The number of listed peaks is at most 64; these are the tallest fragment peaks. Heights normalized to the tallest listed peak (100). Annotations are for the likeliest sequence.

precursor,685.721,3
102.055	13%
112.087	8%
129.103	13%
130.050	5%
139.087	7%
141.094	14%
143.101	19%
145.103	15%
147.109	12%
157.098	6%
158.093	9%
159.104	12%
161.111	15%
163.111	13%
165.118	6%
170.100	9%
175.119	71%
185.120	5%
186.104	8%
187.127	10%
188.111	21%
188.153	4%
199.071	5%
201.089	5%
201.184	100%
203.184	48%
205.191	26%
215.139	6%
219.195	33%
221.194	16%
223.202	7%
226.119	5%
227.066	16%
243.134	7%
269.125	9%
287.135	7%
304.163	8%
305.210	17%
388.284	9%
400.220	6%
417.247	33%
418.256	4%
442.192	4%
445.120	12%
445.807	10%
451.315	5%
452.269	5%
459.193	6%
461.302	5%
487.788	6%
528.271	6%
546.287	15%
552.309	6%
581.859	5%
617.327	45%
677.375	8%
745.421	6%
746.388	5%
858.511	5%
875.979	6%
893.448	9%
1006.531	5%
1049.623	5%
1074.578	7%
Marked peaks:
ion	m/z
y1 +R	175.119
y2 +E	304.163
y3 +L	417.247
y4 +E	546.287
y5 +A	617.327
y6 +K(itraq8)	1049.623
y7^2 +L	581.859
b1 +(ac)-S	130.050
b3 +DK(itraq8)	677.375
b5 +SE	893.448
b6 +L	1006.531
y1-NH3	158.093
y2-NH3	287.135
y3-NH3	400.220
y4-H2O	528.271
b2-H2O	227.066
b4-H2O	746.388
a1	102.055
Imm-R-NH3	112.087
cleaved tag	305.210
y3 M+1	418.256
Plausible peptides:
* (ac)-SDK(itraq8)SELK(itraq8)AELER (confidence 0.99)
Modifications: acetylation on the N-terminus, an iTRAQ 8-plex tag on K3 and an iTRAQ 8-plex tag on K7
Calculated mass: 2054.1469 Da
Cleavages seen: 9 of 11
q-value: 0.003
Source protein: Cytoplasmic dynein 1 intermediate chain 2 (Dync1i2, Q62871)
Neutral mass: 2054.141 Da

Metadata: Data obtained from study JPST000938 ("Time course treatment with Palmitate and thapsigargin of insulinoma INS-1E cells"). The sample comes from Rattus rattus. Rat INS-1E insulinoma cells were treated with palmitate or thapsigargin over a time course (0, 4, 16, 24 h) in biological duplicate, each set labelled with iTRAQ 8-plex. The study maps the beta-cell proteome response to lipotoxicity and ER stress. Experimental condition: material: INS-1E insulinoma cells; strain: INS-1E. The digesting enzyme was trypsin. The mass spectrometer used was LTQ Orbitrap Velos, with HCD as the fragmentation method.